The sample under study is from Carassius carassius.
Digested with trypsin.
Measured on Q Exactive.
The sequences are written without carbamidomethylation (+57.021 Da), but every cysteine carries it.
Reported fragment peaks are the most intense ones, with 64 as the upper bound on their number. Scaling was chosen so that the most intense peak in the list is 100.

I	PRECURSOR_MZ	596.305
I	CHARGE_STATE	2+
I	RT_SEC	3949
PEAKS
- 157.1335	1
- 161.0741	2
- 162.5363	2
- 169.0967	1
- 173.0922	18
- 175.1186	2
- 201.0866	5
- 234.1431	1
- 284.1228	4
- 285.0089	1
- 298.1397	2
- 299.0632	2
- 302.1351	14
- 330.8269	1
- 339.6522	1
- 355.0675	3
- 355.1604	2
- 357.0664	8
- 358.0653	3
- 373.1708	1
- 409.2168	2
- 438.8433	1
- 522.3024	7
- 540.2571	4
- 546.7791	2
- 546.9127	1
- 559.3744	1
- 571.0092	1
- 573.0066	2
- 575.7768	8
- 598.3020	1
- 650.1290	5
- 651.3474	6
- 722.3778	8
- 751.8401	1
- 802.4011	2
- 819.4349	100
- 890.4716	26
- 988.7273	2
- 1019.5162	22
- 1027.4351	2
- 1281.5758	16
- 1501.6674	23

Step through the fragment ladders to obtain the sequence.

The precursor's neutral mass is 1190.595 Da, given m/z 596.305 and charge 2+.

y series read C-terminus first; origin at water plus a proton (19.018):
y1 175.1186: +156.1008 = R
y3 409.2168: +234.0982 = maybe A + Y, or F + S, or H + P; order not shown
y4 522.3024: +113.0856 = L/I
y5 651.3474: +129.0450 = E
y6 722.3778: +71.0304 = A
y7 819.4349: +97.0571 = P
y8 890.4716: +71.0367 = A
y9 1019.5162: +129.0446 = E
Mass difference, last y ion to MH+: 172.09 = maybe A + T; order not shown

b ions read from the N-terminal end; the starting point is a proton (1.007):
b2 173.0922: +172.0849 = maybe A + T; order not shown
b3 302.1351: +129.0429 = E
b4 373.1708: +71.0357 = A

Together the steps give [172.0849]EAPAEL[234.0982]R, with each open stretch written as its mass. Each L may be isoleucine.

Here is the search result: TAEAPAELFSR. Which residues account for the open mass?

The gap of 172.0849 is TA, calculated 172.085.
The gap of 234.0982 is FS, calculated 234.100.
Peptide mass: 1190.593 Da (calculated).

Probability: 0.99
Peak identities:
mz,ion
819.4349,y7
890.4716,y8
1019.5162,y9
173.0922,b2
302.1351,b3
722.3778,y6
522.3024,y4
651.3474,y5
201.0866,int AE
284.1228,b3-H2O
298.1397,int EAP
802.4011,y7-NH3
409.2168,y3
175.1186,y1
355.1604,b4-H2O
169.0967,int AP
373.1708,b4